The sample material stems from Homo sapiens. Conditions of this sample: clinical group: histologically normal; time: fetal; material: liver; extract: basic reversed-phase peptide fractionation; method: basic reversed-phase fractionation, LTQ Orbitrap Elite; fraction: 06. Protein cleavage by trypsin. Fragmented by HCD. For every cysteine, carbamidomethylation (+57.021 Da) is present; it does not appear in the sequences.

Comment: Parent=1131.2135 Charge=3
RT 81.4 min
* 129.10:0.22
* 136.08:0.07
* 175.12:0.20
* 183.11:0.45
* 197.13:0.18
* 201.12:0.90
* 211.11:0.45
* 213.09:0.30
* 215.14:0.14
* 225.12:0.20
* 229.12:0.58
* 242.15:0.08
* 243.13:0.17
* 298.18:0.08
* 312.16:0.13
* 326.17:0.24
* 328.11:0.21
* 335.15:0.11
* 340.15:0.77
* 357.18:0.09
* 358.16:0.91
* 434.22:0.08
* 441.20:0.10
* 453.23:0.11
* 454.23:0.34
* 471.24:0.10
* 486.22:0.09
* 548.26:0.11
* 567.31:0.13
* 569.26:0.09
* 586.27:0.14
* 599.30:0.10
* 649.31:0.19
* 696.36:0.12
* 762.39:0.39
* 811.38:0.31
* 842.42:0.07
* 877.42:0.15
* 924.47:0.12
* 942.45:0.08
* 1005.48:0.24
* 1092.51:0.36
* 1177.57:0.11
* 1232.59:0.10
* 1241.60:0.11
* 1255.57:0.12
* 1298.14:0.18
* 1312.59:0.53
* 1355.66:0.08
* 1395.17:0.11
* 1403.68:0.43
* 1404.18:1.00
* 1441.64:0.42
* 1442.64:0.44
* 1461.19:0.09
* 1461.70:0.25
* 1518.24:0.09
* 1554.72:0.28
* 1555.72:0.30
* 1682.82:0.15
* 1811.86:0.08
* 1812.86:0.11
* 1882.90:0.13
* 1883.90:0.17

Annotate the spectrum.
136.08,imm. Y
175.12,y1
197.13,int IT-H2O
201.12,a2
211.11,b2-H2O
213.09,int DP
215.14,int IT
225.12,int EL-H2O
229.12,b2
242.15,int IQ
243.13,int EL
326.17,int LDP
328.11,int DPD
335.15,y2
340.15,b3-H2O
357.18,int DIQ
358.16,b3
434.22,y3
441.20,int LDPD
453.23,b4-H2O
454.23,int PDIQ
471.24,b4
486.22,int QLED
548.26,y4
567.31,int PDIQL
586.27,b5
649.31,y5
696.36,int PDIQLE
762.39,y6
877.42,y7
1005.48,y9
1092.51,y10
1232.59,y22-NH3 2+
1255.57,y11
1312.59,y12
1395.17,y25-NH3 2+
1403.68,y25 2+
1404.18,y25 2+ isotope
1441.64,y13
1442.64,y13 isotope
1461.19,y26 2+
1461.70,y26 2+ isotope
1554.72,y14
1555.72,y14 isotope
1682.82,y15
1811.86,y16
1812.86,y16 isotope
1882.90,y17
1883.90,y17 isotope

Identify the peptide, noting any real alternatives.
1) EVELDPDIQLEDIAEKIEGYSGADITNVCR (firm)